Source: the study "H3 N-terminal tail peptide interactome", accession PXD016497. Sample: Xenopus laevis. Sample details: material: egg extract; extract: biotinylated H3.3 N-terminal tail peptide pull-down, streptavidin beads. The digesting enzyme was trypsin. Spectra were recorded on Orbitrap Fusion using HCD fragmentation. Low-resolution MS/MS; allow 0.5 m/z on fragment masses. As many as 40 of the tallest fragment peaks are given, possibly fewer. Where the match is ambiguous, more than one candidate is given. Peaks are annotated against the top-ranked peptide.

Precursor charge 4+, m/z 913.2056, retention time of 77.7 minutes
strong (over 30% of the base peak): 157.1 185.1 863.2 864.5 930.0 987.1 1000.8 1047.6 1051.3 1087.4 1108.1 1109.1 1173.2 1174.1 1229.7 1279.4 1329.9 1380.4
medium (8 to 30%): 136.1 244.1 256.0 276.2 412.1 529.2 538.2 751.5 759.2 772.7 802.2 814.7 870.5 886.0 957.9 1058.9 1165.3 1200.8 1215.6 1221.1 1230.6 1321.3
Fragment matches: y4 (538.2), y7 +PLD (863.2), y8 +H (1000.8), y10 +SK (1215.6), y17^2 (987.1), y18^2 +Q (1051.3), y20^2 +ED (1173.2), y21^2 +I (1229.7), y22^2 +V (1279.4), y23^2 +T (1329.9), y24^2 +T (1380.4), b2 +AL (185.1), b3 +A (256.0), y2-H2O (244.1), y28-H2O^3 (1058.9), a2 (157.1), y16^2 or b26^3 (930.0), y21-NH3^2 or y21-H2O^2 (1221.1), imm(Y) (136.1)
Candidate: ALATTSAFQTTVIEDQNTQEAVDSKHPLDYLSR (prob. 90%)
Mods: none
Theoretical neutral mass: 3648.7907 Da
Bond coverage: 13 of 32
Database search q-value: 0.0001
Source protein: Deacetylase sirtuin-type domain-containing protein (XELAEV_18016856mg, A0A974HSF1)
Location: 38-70
Species: Xenopus laevis
Precursor neutral mass: 3648.793 Da
Order not fixed by the main ion series: A1-L2, T4-Q9, E14-D15, N17-D23, S24-K25, P27-D29, Y30-R33